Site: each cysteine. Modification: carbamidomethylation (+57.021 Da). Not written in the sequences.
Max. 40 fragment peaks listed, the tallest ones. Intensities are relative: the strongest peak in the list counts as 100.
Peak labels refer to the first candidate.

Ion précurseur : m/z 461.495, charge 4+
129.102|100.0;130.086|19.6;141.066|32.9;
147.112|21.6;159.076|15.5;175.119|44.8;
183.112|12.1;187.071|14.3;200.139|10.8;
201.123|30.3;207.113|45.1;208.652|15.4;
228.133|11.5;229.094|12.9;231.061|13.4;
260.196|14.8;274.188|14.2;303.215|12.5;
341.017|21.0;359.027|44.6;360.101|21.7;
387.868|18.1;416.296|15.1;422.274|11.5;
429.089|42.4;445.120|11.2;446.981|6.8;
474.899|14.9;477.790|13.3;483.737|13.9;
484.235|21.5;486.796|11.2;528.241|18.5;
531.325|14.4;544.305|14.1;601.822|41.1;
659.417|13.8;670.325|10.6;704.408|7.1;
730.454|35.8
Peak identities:
- 175.119: y1+ +R
- 303.215: y2+ +K
- 416.296: y3+ +I
- 208.652: y3++
- 531.325: y4+ +D
- 659.417: y5+ +K
- 730.454: y6+ +A
- 422.274: y7++ +I
- 486.796: y8++ +E
- 544.305: y9++ +D
- 601.822: y10++ +D
- 187.071: b2+ +AD
- 528.241: b5+ +INN
- 200.139: y3-NH3++
- 477.790: y8-H2O++
- 159.076: a2+
- 360.101: DDE internal
Proposed peptide: ADINNIDDEIAKDIKR
Confidence: 99%
Modified residues: none | Elemental formula: C77H131N23O29 | Backbone bonds with an ion: 12 of 15 | Protein match: Thioredoxin domain-containing protein (TRIADDRAFT_60230, B3S7N1)

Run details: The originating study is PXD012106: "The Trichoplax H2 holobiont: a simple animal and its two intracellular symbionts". Source organism: Trichoplax sp. H2. Sample details: material: whole animals. The peptides result from digestion with trypsin. For these measurements the instrument was Q Exactive and fragmentation was done by HCD.